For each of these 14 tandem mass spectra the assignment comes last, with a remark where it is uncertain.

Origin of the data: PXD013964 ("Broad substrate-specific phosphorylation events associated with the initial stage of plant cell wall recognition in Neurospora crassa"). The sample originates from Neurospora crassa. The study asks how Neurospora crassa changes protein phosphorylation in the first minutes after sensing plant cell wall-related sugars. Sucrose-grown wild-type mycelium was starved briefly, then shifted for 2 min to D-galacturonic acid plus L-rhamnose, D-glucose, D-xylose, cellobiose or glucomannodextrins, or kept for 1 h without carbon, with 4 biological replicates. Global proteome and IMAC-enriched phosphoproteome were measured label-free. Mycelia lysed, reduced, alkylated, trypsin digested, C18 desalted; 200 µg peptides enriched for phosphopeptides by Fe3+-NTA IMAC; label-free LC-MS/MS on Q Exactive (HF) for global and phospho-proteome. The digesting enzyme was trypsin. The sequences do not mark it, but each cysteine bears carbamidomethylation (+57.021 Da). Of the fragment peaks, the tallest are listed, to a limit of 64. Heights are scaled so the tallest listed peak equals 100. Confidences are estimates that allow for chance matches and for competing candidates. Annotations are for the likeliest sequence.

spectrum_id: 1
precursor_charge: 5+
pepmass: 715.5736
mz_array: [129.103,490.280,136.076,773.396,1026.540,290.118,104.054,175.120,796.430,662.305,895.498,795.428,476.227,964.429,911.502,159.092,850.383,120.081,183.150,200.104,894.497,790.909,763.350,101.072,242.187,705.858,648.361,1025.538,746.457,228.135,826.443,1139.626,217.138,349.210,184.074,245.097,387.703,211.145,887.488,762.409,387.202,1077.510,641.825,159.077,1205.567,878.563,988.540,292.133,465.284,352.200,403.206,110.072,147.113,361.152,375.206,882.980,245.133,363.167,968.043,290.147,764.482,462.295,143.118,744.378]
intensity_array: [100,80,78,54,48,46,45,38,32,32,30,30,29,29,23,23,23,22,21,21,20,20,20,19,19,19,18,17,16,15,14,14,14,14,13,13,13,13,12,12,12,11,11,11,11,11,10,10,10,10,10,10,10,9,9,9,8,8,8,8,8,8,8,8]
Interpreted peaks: 175.120: y1 +R | 290.147: y2 +D | 476.227: y3 +W | 662.305: y4 +W | 763.350: y5 +T | 850.383: y6 +S | 964.429: y7 +N | 1077.510: y8 +L | 1205.567: y10 +GA | 242.187: b2 +LK | 762.409: b14++ | 826.443: b15++ +Q | 882.980: b16++ +L | 911.502: b17++ +G | 968.043: b18++ +I | 200.104: AGA internal | 363.167: AQY internal | 101.072: immonium Q | 110.072: immonium H | 136.076: immonium Y | 159.092: immonium W
Assignment: LKPISTKPSHDGYVQLGIAQYAGALNSTWWDR at M+1 (high, 85%); something else (very low, 15%)
Monoisotopic mass: 3571.8212 Da

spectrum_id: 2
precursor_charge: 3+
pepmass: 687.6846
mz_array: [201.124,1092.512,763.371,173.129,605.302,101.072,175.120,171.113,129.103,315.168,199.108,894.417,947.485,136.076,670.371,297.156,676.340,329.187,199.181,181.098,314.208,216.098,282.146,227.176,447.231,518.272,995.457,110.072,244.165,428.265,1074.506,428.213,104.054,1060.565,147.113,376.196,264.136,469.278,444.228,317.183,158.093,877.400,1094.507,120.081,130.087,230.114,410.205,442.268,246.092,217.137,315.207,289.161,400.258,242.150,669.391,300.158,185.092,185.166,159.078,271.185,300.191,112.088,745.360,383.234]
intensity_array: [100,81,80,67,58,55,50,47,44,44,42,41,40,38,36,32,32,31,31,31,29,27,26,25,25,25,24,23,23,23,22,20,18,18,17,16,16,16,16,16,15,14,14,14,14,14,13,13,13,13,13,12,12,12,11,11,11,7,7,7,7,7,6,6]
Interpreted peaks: 175.120: y1 +R | 289.161: y2 +N | 376.196: y3 +S | 447.231: y4 +A | 518.272: y5 +A | 605.302: y6 +S | 676.340: y7 +A | 763.371: y8 +S | 894.417: y9 +M | 995.457: y10 +T | 1092.512: y11 +P | 315.168: b3 +VSQ | 158.093: y1-NH3 | 745.360: y8-H2O | 1074.506: y11-H2O | 297.156: b3-H2O | 230.114: ASA internal | 282.146: PTT-H2O internal | 300.158: PTT internal | 428.213: PTTQ internal | 442.268: SQIL internal | 101.072: immonium Q | 104.054: immonium M | 112.088: immonium R-NH3
Assignment: VSQILPTTQPTMSASAASNR at M+1 (high, 95%)
Monoisotopic mass: 2059.0368 Da

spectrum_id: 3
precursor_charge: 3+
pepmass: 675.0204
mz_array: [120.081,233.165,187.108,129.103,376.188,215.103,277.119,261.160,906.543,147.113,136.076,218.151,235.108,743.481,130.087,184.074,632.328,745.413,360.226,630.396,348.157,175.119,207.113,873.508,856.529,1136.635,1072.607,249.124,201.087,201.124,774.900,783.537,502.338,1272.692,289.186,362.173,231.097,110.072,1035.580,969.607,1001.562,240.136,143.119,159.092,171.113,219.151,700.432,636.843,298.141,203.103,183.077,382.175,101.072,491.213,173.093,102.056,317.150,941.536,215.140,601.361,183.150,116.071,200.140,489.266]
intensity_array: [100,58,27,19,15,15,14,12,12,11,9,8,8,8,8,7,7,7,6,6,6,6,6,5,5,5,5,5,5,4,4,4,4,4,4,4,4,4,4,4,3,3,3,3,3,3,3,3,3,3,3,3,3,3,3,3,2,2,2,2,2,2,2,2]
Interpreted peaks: 147.113: y1 +K | 218.151: y2 +A | 289.186: y3 +A | 360.226: y4 +A | 489.266: y5 +E | 632.328: y6 +E[Methyl] | 745.413: y7 +I | 873.508: y8 +K | 1001.562: y9 +Q | 1072.607: y10 +A | 1272.692: y12 +AE | 636.843: y12++ | 774.900: y14++ +FE | 261.160: b2 +FI | 376.188: b3 +D | 129.103: y1-H2O | 130.087: y1-NH3 | 200.140: y2-H2O | 201.124: y2-NH3 | 233.165: a2 | 173.093: EA-CO internal | 183.077: EA-H2O internal | 187.108: DV-CO internal | 201.087: EA internal | 215.103: DV internal | 249.124: FE-CO internal | 277.119: FE internal | 348.157: FEA internal | 362.173: DVF internal | 491.213: DVFE internal | 101.072: immonium Q | 102.056: immonium E | 120.081: immonium F
Assignment: FIDVFEAEAQKIE[Methyl]EAAAK (moderate, 80%); FIDVFEAEAQKIEE[Methyl]AAAK (very low, 5%)

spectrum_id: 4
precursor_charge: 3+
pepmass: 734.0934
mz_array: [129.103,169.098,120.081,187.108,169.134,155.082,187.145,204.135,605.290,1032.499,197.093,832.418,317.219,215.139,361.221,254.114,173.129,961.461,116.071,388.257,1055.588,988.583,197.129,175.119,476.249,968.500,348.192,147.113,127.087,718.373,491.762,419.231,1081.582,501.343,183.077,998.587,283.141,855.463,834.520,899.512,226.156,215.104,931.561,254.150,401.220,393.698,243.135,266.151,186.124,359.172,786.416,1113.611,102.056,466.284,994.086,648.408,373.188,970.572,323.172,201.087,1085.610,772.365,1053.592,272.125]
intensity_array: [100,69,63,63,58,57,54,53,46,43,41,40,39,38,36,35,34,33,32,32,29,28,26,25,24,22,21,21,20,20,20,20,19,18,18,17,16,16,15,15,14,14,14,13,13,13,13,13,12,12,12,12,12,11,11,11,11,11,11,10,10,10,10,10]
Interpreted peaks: 147.113: y1 +K | 204.135: y2 +G | 317.219: y3 +L | 388.257: y4 +A | 501.343: y5 +L | 648.408: y6 +F | 834.520: y8 +VS | 931.561: y9 +P | 466.284: y9++ | 988.583: y10 +G | 215.104: b2 +E[Methyl]A | 272.125: b3 +G | 1113.611: b10 | 129.103: y1-H2O | 186.124: y2-H2O | 970.572: y10-H2O | 197.093: b2-H2O | 254.114: b3-H2O | 393.698: b7-H2O++ | 491.762: b9-H2O++ | 116.071: a1 | 187.108: a2 | 1085.610: a10 | 254.150: VGP internal | 348.192: SFL internal | 419.231: SFLA internal | 120.081: immonium F
Assignment: E[Methyl]AGFQTRPVLVGPVSFLALGK (high, 85%); something else (very low, 15%)
Monoisotopic mass: 2199.2416 Da
Precursor mass error: +7.6 ppm

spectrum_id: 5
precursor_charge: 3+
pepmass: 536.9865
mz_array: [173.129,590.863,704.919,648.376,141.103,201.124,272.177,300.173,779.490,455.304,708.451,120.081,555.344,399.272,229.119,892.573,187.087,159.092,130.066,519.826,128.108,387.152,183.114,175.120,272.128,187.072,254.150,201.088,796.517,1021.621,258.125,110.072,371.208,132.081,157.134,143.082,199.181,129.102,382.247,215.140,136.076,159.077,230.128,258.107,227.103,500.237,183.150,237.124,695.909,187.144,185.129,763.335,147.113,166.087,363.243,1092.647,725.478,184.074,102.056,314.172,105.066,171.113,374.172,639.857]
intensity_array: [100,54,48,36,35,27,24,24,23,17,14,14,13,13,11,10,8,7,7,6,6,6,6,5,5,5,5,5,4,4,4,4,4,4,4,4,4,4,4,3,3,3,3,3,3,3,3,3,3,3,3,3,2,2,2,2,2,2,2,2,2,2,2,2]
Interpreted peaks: 399.272: y3 +PLR[Methyl] | 725.478: y6 +GLR | 363.243: y6++ | 796.517: y7 +A | 455.304: y8++ +I | 519.826: y9++ +E | 555.344: y10++ +A | 590.863: y11++ +A | 648.376: y12++ +D | 704.919: y13++ +L | 201.124: b2 +SI | 382.247: y3-NH3 | 708.451: y6-NH3 | 779.490: y7-NH3 | 892.573: y8-NH3 | 1021.621: y9-NH3 | 1092.647: y10-NH3 | 639.857: y12-NH3++ | 695.909: y13-H2O++ | 183.114: b2-H2O | 173.129: a2 | 143.082: AA internal | 157.134: IA-CO internal | 159.077: DA-CO internal | 171.113: GL internal | 185.129: IA internal | 187.072: DA internal | 201.088: AE internal | 229.119: LD internal | 258.107: DAA internal | 314.172: AEI internal | 387.152: DAAE internal | 102.056: immonium E
Assignment: SILDAAEIAGLRPLR[Methyl] (very low, 35%); SILDAAEIAGLR[Methyl]PLR (very low, 20%); something else (low, 45%)

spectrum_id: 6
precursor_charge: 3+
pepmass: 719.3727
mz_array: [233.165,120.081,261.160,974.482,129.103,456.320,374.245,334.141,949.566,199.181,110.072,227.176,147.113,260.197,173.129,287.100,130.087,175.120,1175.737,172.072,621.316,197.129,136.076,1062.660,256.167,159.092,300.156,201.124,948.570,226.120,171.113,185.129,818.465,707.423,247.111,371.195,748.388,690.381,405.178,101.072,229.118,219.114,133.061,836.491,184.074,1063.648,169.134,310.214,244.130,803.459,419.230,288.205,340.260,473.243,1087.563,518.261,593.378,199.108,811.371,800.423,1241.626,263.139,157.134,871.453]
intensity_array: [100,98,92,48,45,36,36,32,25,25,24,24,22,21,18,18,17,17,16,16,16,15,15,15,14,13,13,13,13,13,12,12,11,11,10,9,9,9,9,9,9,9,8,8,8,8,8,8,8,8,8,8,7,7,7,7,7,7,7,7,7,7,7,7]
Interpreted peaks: 175.120: y1 +R | 288.205: y2 +I | 748.388: y6 | 974.482: y8 +PE | 1087.563: y9 +L | 172.072: b2 +NG | 287.100: b3 +D
Assignment: NGDVALAALDKLPETTEEIR at M+1 (moderate, 70%); N[Deamidated]GDVALAALDKLPETTEEIR (very low, 5%); something else (very low, 25%)

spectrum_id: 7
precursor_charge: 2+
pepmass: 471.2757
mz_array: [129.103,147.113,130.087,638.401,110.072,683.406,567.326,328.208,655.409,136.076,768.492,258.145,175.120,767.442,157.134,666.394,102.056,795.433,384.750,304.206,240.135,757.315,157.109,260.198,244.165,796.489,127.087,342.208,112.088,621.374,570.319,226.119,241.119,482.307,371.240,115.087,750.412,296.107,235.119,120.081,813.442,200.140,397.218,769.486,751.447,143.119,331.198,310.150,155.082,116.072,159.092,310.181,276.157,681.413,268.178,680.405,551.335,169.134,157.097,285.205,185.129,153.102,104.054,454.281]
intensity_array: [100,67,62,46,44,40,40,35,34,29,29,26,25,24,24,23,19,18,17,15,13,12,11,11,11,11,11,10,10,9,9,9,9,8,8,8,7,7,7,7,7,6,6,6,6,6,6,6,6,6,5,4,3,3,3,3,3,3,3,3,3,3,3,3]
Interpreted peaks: 147.113: y1 +K | 276.157: y2 +E | 397.218: b3 +RPE[Methyl] | 567.326: b5 +IG | 666.394: b6 +V | 795.433: b7 +E | 129.103: y1-H2O | 130.087: y1-NH3 | 258.145: y2-H2O | 767.442: y7-H2O | 638.401: a6 | 102.056: immonium E | 112.088: immonium R-NH3
Assignment: RPE[Methyl]IGVEK (moderate, 65%); R[Methyl]PEIGVEK (very low, 20%); something else (very low, 15%)

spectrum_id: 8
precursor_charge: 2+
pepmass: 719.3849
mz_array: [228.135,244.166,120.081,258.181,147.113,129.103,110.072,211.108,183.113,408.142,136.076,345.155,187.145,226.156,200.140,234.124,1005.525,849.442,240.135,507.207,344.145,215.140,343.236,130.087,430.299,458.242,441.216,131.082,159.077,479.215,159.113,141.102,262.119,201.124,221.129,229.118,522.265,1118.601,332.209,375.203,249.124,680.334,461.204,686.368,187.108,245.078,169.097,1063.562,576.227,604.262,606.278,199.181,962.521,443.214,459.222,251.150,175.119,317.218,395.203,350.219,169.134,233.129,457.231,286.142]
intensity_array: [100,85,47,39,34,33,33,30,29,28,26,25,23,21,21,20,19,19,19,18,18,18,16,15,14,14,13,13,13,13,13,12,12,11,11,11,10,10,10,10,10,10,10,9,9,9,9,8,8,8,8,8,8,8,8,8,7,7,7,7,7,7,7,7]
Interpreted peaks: no assignments
Assignment: unknown

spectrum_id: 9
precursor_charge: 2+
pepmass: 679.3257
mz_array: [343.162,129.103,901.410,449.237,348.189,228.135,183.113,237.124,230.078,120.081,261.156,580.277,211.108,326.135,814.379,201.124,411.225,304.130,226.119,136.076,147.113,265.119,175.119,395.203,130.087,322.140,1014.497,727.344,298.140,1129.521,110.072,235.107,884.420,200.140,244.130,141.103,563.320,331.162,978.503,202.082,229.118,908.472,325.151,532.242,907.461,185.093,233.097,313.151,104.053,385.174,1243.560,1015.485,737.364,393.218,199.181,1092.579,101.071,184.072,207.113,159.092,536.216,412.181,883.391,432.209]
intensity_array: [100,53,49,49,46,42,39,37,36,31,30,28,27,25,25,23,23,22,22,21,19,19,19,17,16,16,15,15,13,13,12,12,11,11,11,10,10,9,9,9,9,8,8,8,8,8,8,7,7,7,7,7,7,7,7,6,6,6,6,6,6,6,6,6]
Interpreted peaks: 147.113: y1 +K | 261.156: y2 +N | 348.189: y3 +S | 449.237: y4 +T | 580.277: y5 +M | 727.344: y6 +F | 814.379: y7 +S | 901.410: y8 +S | 1014.497: y9 +L | 1129.521: y10 +D | 1243.560: y11 +N | 228.135: b2 +IN | 343.162: b3 +D | 129.103: y1-H2O | 130.087: y1-NH3 | 244.130: y2-NH3 | 331.162: y3-NH3 | 432.209: y4-NH3 | 883.391: y8-H2O | 211.108: b2-NH3 | 325.151: b3-H2O | 326.135: b3-NH3 | 200.140: a2 | 183.113: LS-H2O internal | 184.072: SN-H2O internal | 201.124: LS internal | 202.082: SN internal | 207.113: SF-CO internal | 229.118: DL internal | 230.078: ND internal | 233.097: MT internal | 235.107: SF internal | 304.130: SSF-H2O internal | 322.140: SSF internal | 104.053: immonium M | 120.081: immonium F
Assignment: INDLSSFMTSNK at M+1 (very high, 99%)
Monoisotopic mass: 1355.6391 Da

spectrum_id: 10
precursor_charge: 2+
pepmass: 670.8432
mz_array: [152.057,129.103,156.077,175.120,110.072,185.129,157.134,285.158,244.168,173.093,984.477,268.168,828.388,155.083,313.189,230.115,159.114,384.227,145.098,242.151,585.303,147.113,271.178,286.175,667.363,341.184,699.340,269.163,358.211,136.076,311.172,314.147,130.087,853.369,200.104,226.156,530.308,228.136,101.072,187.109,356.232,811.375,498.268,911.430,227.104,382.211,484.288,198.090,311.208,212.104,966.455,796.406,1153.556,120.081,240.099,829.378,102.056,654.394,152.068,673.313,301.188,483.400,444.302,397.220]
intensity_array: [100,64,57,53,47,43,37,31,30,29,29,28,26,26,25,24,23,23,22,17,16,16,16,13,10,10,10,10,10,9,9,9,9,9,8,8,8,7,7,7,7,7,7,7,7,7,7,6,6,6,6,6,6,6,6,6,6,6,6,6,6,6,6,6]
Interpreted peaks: 175.120: y1 +R | 530.308: y5 | 667.363: y6 +H | 796.406: y7 +E | 911.430: y8 +D | 1153.556: y10 +LE | 187.109: b2 +SV | 673.313: b6 | 271.178: y2-NH3 | 159.114: a2 | 102.056: immonium E | 110.072: immonium H
Assignment: SVLEDEHANGLR at M+1 (low, 55%); something else (low, 45%)

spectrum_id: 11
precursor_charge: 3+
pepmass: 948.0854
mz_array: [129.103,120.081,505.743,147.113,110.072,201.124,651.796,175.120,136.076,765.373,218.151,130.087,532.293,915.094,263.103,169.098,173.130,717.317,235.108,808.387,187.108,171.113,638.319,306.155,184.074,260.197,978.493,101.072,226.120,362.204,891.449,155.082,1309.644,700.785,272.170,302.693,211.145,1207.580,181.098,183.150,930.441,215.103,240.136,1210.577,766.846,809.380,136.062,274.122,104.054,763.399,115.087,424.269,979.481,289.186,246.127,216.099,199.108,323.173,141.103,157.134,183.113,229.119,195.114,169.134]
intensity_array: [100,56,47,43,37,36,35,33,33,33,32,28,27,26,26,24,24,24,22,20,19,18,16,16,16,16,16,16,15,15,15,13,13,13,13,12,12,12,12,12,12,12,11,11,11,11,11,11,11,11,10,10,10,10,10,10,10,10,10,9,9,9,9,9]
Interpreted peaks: 147.113: y1 +K | 218.151: y2 +A | 362.204: y4 +GS | 763.399: y9 | 891.449: y11 +GA | 978.493: y12 +S | 1210.577: y14 +TM | 1309.644: y15 +V | 700.785: b13++ | 129.103: y1-H2O | 130.087: y1-NH3 | 201.124: y2-NH3 | 306.155: b6-H3PO4++ | 505.743: b11-H3PO4++ | 651.796: b13-H3PO4++ | 717.317: b14-H3PO4++ | 766.846: b15-H3PO4++ | 216.099: SGA internal | 104.054: immonium M | 136.076: immonium Y
Assignment: RGS[Phospho]RGDLGGGDYEMVTMSGASGSGIGSAK at M+2 (high, 90%)
Monoisotopic mass: 2839.2266 Da

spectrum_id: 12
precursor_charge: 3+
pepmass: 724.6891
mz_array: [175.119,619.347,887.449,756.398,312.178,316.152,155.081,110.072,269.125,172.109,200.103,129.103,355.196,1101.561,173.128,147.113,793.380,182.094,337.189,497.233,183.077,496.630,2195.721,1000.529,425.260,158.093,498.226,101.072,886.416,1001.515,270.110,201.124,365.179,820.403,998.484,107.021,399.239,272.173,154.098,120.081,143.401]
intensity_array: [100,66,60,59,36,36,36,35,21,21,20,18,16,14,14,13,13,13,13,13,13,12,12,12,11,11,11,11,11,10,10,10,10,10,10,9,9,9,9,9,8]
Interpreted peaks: 175.119: y1 +R | 312.178: y2 +H | 425.260: y3 +I | 619.347: y5 +GH | 756.398: y6 +H | 887.449: y7 +M | 1000.529: y8 +I | 1101.561: y9 +T | 793.380: y14++ | 886.416: y16++ +DA | 200.103: b2 +QA | 158.093: y1-NH3 | 820.403: y15-NH3++ | 182.094: b2-H2O | 183.077: b2-NH3 | 269.125: b3-H2O | 270.110: b3-NH3 | 497.233: b5-H2O | 498.226: b5-NH3 | 101.072: a1 | 172.109: a2 | 173.128: SL-CO internal | 201.124: SL internal | 316.152: SLD internal | 110.072: immonium H
Assignment: QASLDAGGNQQTIMHGHIHR at M+1 (very high, 99%)
Monoisotopic mass: 2170.0450 Da

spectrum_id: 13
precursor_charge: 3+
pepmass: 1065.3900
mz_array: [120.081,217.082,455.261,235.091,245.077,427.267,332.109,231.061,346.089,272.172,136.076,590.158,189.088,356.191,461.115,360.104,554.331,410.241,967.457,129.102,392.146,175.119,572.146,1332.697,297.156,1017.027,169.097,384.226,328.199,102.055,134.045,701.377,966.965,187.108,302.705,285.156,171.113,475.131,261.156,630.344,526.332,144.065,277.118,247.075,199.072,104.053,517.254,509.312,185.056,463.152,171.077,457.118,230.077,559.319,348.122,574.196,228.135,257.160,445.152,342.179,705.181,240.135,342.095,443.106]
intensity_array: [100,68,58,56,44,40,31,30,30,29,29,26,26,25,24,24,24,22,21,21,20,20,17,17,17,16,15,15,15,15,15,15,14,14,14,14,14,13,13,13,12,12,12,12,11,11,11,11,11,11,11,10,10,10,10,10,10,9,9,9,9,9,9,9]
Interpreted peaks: 134.045: y1 +D | 235.091: y2 +T | 171.113: b2 +VA | 228.135: b3 +G | 285.156: b4 +G | 342.179: b5 +G | 455.261: b6 +L | 554.331: b7 +V | 217.082: y2-H2O | 332.109: y3-H2O | 257.160: a4 | 427.267: a6 | 526.332: a7 | 342.095: DED-H2O internal | 346.089: DDD internal | 360.104: DED internal | 392.146: DFE internal | 461.115: DDDD internal | 475.131: DEDD internal | 102.055: immonium E | 104.053: immonium M | 120.081: immonium F
Assignment: VAGGGLVDEDDDDENDFEDVDDDDEM[Oxidation]DTD at M+2 (high, 85%); VAGGGLVDEDDDDEN[Deamidated]DFEDVDDDDEM[Oxidation]DTD at M+1 (very low, 5%)
Monoisotopic mass: 3191.1164 Da

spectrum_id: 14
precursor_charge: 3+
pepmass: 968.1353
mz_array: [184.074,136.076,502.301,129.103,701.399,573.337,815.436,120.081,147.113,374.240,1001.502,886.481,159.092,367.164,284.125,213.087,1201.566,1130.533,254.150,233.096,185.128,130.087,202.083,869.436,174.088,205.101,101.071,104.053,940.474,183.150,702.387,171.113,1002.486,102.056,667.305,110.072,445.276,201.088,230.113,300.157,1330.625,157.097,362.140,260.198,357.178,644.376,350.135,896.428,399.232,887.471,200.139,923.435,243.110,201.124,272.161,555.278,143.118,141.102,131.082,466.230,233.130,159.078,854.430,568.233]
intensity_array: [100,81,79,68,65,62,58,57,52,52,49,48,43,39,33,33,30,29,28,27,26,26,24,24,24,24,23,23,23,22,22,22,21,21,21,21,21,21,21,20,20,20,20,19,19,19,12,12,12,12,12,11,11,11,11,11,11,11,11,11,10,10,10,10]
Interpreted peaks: 147.113: y1 +K | 260.198: y2 +L | 374.240: y4 +GG | 445.276: y5 +A | 502.301: y6 +G | 573.337: y7 +A | 644.376: y8 +A | 701.399: y9 +G | 815.436: y10 +N | 886.481: y11 +A | 1001.502: y12 +D | 1130.533: y13 +E | 1201.566: y14 +A | 1330.625: y15 +E | 202.083: b2 +NS | 869.436: b9 | 940.474: b10 +A | 129.103: y1-H2O | 130.087: y1-NH3 | 184.074: b2-H2O | 568.233: b6-H2O | 667.305: b7-H2O | 923.435: b10-NH3 | 174.088: a2 | 143.118: VA-CO internal | 171.113: VA internal | 185.128: AL internal | 201.088: EA internal | 201.124: TV internal | 205.101: TM-CO internal | 213.087: PD internal | 233.096: TM internal | 243.110: ANG internal | 254.150: ATV-H2O internal | 272.161: ATV internal | 284.125: PDA internal | 300.157: ALD internal | 357.178: ALDG internal | 362.140: TME internal | 555.278: PDATVA internal | 102.056: immonium E | 104.053: immonium M
Assignment: NSPDATVALALDGITMEAEDANGAAGAGGLK at M+2 (very high, 99%)
Monoisotopic mass: 2899.3869 Da